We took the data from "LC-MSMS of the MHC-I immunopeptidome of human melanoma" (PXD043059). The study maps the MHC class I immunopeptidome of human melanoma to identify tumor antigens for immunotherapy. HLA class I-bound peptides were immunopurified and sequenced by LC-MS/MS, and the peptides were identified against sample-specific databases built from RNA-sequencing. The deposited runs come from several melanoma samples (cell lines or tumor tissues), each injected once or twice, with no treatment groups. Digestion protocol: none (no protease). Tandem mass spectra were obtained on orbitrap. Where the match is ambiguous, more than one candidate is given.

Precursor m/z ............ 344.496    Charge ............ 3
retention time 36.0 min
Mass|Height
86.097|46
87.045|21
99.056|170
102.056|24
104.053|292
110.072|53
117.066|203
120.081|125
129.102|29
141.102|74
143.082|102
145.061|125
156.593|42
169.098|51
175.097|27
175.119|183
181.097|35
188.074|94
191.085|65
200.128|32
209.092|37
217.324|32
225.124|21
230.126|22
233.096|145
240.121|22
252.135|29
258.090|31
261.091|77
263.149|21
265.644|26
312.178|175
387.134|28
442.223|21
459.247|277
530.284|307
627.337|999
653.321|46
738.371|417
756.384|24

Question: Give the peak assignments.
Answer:
  175.12 y1 +R
  312.18 y2 +H
  156.59 y2(2+)
  459.25 y3 +F
  230.13 y3(2+)
  530.28 y4 +A
  265.64 y4(2+)
  627.34 y5 +P
  756.38 y6 +E
  145.06 b2 +GS
  442.22 y3-17
  738.37 y6-18
  258.09 b3-18
  387.13 b4-18
  117.07 a2
  141.10 int(PA-28)
  169.10 int(PA)
  233.10 int(ME-28)
  261.09 int(ME)
  102.06 E immonium
  104.05 M immonium
  110.07 H immonium
  120.08 F immonium

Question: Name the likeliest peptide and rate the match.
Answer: GSMEPAFHR, probability 99%

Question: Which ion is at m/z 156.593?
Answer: m/z 156.593 is assigned as y2(2+), that is, the last 2 residues (HR), charge 2+.

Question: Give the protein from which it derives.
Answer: Signal peptidase complex catalytic subunit SEC11A (SEC11A, P67812), residues 55 to 63 (not unique: other genes encoding it, 2).